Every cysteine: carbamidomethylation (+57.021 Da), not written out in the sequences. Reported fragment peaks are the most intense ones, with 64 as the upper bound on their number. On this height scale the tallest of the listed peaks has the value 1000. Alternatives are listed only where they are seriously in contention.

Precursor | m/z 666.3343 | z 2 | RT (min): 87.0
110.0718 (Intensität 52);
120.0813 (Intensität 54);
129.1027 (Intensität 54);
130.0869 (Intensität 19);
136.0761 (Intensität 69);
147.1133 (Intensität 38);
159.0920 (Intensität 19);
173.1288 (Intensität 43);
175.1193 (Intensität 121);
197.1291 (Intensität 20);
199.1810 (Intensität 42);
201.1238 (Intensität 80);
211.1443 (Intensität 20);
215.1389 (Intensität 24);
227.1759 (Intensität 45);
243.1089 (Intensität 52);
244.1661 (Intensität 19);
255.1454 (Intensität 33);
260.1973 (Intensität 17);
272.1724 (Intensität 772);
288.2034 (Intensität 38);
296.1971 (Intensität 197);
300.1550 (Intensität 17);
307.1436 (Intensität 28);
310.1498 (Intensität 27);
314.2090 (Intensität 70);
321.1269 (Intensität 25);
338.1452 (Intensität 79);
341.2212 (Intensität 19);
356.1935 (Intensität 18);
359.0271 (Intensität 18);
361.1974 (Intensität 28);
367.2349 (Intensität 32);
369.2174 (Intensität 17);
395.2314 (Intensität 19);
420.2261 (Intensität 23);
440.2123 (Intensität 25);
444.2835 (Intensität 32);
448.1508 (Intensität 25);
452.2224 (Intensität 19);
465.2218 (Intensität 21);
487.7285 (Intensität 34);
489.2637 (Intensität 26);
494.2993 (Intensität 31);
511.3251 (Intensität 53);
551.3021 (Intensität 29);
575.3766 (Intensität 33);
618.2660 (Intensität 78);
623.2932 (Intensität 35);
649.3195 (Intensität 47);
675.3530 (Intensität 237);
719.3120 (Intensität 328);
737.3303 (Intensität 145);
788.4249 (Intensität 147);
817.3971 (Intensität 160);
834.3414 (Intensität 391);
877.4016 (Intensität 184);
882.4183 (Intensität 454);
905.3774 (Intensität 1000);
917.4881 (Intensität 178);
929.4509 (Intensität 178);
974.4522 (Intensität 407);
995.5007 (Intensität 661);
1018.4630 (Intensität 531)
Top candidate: LSLLADTCADPR
Probability: 0.99
Monoisotopic mass: 1330.6551 Da
Error: -0.8 ppm
Backbone bonds with an ion: 8 of 11
Source protein: Endoplasmic reticulum oxidoreductin, putative (BN1205_007390, V4YJ36)
Protein positions: 142-153
Organism: Toxoplasma gondii
Measured neutral mass: 1330.654 Da
Peaks accounted for: a(2) at 173.1288 | y(1) at 175.1193 | LL-CO internal at 199.1810 | b(2) at 201.1238 | LL internal at 227.1759 | y(2)-NH3 at 255.1454 | y(2) at 272.1724 | b(3)-H2O at 296.1971 | LAD internal at 300.1550 | b(3) at 314.2090 | ADTC internal at 448.1508 | y(5) at 618.2660 | y(6) at 719.3120 | y(7) at 834.3414 | y(8) at 905.3774 | y(9) at 1018.4630

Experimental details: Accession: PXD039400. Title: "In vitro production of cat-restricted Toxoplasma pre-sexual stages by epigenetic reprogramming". The study covers Homo sapiens and Toxoplasma gondii RH. Sample details: strain: RH AP2XII-1 mAID / AP2XI-2 mAID; material: infected human foreskin fibroblast cells; genotype: AP2XII-1 and AP2XI-2 conditional double knockdown (auxin-inducible degron); treatment: indole-3-acetic acid (AP2 depletion); time: 48 h; medium: DMEM with 10% fetal bovine serum. Protein cleavage by trypsin. Acquisition was done on Q Exactive HF.